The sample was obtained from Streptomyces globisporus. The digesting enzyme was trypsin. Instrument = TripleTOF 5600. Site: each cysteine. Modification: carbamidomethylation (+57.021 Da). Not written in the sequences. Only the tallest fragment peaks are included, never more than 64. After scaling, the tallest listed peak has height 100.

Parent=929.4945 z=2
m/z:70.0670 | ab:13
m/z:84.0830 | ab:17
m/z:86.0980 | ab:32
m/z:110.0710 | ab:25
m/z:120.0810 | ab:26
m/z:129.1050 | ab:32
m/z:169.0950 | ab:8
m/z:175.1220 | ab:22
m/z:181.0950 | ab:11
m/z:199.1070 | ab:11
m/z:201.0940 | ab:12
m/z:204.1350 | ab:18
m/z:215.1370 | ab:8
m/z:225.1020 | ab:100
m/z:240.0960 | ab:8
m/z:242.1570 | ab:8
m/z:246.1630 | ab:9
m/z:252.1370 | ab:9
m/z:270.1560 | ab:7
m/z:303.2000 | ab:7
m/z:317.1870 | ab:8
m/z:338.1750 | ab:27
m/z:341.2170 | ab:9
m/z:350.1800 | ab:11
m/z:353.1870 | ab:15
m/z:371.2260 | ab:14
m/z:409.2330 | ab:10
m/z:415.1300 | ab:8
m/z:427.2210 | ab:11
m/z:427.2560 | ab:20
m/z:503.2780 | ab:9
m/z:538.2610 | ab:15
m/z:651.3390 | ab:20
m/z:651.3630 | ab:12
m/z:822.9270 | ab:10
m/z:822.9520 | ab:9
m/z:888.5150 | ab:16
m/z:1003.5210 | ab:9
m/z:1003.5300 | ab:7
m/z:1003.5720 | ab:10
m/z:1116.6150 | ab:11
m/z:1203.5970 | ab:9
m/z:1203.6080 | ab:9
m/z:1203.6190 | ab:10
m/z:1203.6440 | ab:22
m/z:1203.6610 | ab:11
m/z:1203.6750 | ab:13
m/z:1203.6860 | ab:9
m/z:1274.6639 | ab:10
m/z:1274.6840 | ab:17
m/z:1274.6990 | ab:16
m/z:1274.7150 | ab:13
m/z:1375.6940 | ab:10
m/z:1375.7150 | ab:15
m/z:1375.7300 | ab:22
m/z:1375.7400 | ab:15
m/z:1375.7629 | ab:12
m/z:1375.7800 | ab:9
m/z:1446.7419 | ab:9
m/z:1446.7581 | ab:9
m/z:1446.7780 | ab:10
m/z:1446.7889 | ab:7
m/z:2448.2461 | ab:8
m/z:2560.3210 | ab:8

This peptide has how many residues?
18 residues long.

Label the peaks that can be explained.
* 175.12 = y1 +R
* 888.52 = y8
* 1003.53 = y9 +D
* 1116.62 = y10 +L
* 1203.66 = y11 +S
* 1274.70 = y12 +A
* 1375.74 = y13 +T
* 1446.78 = y14 +A
* 822.95 = y16^2 +PT
* 70.07 = imm(P)
* 86.10 = imm(L/I)

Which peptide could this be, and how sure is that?
VNPTATASLDDIVTTIAR
Confidence: 99%
Lower-ranked matches: none close